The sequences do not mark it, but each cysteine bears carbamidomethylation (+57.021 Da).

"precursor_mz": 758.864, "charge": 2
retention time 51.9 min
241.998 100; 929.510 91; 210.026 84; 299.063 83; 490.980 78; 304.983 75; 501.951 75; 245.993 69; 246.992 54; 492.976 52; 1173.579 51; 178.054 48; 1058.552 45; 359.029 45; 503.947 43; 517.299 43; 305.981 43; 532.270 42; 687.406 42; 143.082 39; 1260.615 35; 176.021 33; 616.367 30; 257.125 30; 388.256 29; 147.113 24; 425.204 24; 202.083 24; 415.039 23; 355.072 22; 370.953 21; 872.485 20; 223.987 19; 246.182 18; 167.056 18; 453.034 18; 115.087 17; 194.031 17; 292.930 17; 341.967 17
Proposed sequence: AANSDEGNAAVEAAVK (prob. 0.99)
Matched intensity: 31% | Bonds covered: 12 of 15 | Observed mass: 1515.713 Da
Ion assignments: a2 115.087 | b2 143.082 | y1 147.113 | y2 246.182 | b3 257.125 | y4 388.256 | y5 517.299 | y6 616.367 | y7 687.406 | y9 872.485 | y10 929.510 | y11 1058.552 | y12 1173.579 | y13 1260.615

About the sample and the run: Digested with trypsin. The mass spectrometer was Q Exactive.